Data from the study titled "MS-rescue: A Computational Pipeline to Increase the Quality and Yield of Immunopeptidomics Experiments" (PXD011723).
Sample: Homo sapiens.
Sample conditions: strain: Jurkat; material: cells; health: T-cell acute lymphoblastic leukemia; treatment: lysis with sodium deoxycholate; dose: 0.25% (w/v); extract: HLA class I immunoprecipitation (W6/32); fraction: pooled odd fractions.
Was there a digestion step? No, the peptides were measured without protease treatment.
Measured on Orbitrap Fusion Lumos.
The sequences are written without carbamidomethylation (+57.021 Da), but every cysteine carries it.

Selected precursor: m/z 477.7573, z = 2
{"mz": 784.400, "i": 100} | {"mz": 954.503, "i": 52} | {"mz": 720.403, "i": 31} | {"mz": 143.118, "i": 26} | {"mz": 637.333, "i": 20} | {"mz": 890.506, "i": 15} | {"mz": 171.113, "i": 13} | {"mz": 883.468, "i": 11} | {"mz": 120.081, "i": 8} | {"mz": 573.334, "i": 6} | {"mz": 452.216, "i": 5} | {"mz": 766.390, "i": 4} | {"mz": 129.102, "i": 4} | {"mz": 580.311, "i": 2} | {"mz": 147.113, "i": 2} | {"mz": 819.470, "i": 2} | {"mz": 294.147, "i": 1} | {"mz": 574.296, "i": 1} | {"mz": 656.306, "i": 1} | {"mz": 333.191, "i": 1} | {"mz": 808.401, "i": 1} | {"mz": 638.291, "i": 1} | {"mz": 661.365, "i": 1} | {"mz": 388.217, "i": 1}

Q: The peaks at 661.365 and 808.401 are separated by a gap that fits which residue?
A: Peak-to-peak difference 147.036; matches methionine (M) with oxidation, residue mass 147.035.

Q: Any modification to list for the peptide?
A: Yes. Reportable: oxidation on M8.

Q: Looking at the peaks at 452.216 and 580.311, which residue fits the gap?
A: The interval measures 128.095 and matches lysine (K), residue mass 128.095.

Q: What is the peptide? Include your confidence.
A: AVFGKSAM[Oxidation]K (99%)

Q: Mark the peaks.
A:
immonium F	120.081
y1-H2O+	129.102
a2+	143.118
y1+	147.113
b2+	171.113
y2+	294.147
internal FGK	333.191
y4-CH4SO+	388.217
y4+	452.216
y6-CH4SO+	573.334
y5+	580.311
y6+	637.333
b7+	661.365
y7-CH4SO+	720.403
y7-H2O+	766.390
y7+	784.400
b8+	808.401
y8-CH4SO+	819.470
y8+	883.468
precursor+	954.503

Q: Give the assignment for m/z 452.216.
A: The signal at m/z 452.216 corresponds to y4+, namely the last 4 residues (SAMK), charge 1+.